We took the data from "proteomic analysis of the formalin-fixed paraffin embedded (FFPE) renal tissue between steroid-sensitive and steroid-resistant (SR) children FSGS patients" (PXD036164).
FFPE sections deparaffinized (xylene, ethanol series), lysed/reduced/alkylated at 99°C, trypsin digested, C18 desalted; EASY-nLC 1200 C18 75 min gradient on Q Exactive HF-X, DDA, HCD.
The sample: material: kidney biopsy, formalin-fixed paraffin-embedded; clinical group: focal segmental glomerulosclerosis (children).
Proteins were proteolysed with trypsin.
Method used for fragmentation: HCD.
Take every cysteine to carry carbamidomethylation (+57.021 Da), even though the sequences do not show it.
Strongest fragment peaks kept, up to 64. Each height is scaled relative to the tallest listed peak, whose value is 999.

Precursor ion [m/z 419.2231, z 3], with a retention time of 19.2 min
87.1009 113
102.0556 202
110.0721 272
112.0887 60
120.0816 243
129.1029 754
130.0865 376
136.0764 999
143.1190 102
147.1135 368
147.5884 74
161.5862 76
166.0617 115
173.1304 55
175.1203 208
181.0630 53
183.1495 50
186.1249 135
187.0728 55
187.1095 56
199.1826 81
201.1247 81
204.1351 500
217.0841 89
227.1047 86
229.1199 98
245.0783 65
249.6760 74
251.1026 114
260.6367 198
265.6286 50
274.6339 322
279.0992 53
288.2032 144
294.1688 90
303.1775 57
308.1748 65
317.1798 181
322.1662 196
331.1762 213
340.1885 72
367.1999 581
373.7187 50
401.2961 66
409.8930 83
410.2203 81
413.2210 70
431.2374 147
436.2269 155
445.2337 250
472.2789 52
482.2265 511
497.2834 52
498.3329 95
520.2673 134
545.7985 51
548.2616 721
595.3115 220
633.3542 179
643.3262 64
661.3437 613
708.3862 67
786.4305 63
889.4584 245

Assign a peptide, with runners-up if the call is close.
(fo)-HRPELIDYGK (confidence 85%)

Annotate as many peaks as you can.
147.11: y1, 204.14: y2, 367.20: y3, 482.23: y4, 595.31: y5, 545.80: y9++, 166.06: b1, 322.17: b2, 161.59: b2++, 548.26: b4, 274.63: b4++, 661.34: b5, 331.18: b5++, 889.46: b7, 445.23: b7++, 129.10: y1-H2O, 130.09: y1-NH3, 186.12: y2-H2O, 187.11: y2-NH3, 410.22: y7-H2O++, 265.63: b4-H2O++, 436.23: b7-H2O++, 294.17: a2, 520.27: a4, 633.35: a5, 413.22: prec-H2O+++, 201.12: int ID-CO, 227.10: int PE, 229.12: int ID, 251.10: int DY-CO, 279.10: int DY, 340.19: int PEL, 102.06: imm(E), 110.07: imm(H), 112.09: imm(R-NH3), 136.08: imm(Y)